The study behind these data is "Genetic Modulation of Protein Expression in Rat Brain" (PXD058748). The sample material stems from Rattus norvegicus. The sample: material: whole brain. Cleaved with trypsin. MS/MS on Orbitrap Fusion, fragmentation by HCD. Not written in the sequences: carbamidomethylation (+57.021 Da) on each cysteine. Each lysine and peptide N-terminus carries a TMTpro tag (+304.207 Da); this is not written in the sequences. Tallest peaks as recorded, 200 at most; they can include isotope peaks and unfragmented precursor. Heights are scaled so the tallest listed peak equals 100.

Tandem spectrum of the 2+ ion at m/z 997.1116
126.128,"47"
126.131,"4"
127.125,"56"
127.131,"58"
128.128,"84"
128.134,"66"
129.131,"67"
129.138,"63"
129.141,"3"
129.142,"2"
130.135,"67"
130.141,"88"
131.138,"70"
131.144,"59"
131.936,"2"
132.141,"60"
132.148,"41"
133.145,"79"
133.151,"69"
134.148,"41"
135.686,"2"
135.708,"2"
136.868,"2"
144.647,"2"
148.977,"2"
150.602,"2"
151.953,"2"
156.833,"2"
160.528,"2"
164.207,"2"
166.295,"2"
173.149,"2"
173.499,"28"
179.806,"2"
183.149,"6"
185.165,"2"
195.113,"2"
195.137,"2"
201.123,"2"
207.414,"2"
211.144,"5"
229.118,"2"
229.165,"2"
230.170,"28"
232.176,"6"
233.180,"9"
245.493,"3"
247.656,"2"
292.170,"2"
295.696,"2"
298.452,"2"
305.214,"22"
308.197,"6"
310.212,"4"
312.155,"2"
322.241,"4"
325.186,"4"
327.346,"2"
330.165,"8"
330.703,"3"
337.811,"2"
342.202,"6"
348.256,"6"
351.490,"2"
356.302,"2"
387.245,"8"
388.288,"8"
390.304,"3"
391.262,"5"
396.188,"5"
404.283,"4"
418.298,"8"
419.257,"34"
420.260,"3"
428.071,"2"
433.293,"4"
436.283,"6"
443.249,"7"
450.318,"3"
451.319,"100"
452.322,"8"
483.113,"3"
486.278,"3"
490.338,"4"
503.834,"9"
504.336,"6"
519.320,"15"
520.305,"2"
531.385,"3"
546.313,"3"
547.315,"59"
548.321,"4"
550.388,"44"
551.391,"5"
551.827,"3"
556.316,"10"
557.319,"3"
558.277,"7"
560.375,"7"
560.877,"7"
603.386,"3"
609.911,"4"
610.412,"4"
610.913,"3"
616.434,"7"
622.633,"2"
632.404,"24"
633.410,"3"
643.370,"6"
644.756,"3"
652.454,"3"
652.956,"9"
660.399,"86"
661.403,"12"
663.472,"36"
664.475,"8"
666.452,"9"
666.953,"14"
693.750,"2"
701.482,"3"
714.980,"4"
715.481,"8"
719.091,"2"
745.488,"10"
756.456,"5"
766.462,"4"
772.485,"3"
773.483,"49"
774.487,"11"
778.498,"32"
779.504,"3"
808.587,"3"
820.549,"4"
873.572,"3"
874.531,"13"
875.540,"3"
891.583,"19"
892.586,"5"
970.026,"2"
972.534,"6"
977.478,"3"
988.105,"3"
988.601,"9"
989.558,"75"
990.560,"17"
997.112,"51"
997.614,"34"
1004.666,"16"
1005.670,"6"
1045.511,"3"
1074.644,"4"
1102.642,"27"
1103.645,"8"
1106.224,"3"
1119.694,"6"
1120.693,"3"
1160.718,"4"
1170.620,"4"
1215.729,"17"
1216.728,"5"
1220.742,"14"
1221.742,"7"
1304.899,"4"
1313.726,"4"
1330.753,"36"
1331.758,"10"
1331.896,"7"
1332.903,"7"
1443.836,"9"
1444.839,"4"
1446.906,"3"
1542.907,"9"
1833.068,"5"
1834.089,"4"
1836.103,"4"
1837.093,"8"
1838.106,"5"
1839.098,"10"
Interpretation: NQLITDIIDIVK
Certainty: 99%
Other contenders: nothing close
Formula: C78[13C]14H159N17[15N]4O26 | Monoisotopic mass: 1992.2116 Da | Share of listed intensity explained: 82% | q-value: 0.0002 | Protein match: Phosphatidylinositol transfer protein, membrane-associated 2 (Pitpnm2, A0A8I6AUE0) | Neutral mass: 1992.209 Da | Order not shown by the fragments: none
Assigned peaks:
ion	m/z
reporter ion	126.128
reporter ion	126.131
reporter ion	127.125
reporter ion	127.131
reporter ion	128.128
reporter ion	128.134
reporter ion	129.131
reporter ion	129.138
reporter ion	129.141
reporter ion	129.142
reporter ion	130.135
reporter ion	130.141
reporter ion	131.138
reporter ion	131.144
reporter ion	132.141
reporter ion	132.148
reporter ion	133.145
reporter ion	133.151
reporter ion	134.148
DI-CO internal	201.123
DI internal	229.118
cleaved tag	305.214
ITD-H2O internal	312.155
ITD internal	330.165
DII internal	342.202
a1	391.262
b1	419.257
b1 isotope	420.260
LITD internal	443.249
y1	451.319
y1 isotope	452.322
a2	519.320
b2	547.315
b2 isotope	548.321
y2	550.388
y2 isotope	551.391
a3	632.404
a3 isotope	633.410
b3-NH3	643.370
b3	660.399
b3 isotope	661.403
y3	663.472
y3 isotope	664.475
a4	745.488
b4-NH3	756.456
b4	773.483
b4 isotope	774.487
y4	778.498
y4 isotope	779.504
y5-H2O	873.572
b5	874.531
b5 isotope	875.540
y5	891.583
y5 isotope	892.586
b6-NH3	972.534
precursor-H2O 2+	988.105
precursor-NH3 2+	988.601
b6	989.558
b6 isotope	990.560
precursor 2+	997.112
precursor 2+ isotope	997.614
y6	1004.666
y6 isotope	1005.670
a7	1074.644
b7	1102.642
b7 isotope	1103.645
y7	1119.694
y7 isotope	1120.693
b8	1215.729
b8 isotope	1216.728
y8	1220.742
y8 isotope	1221.742
b9-NH3	1313.726
b9	1330.753
b9 isotope	1331.758
b10	1443.836
b10 isotope	1444.839
y10	1446.906
b11	1542.907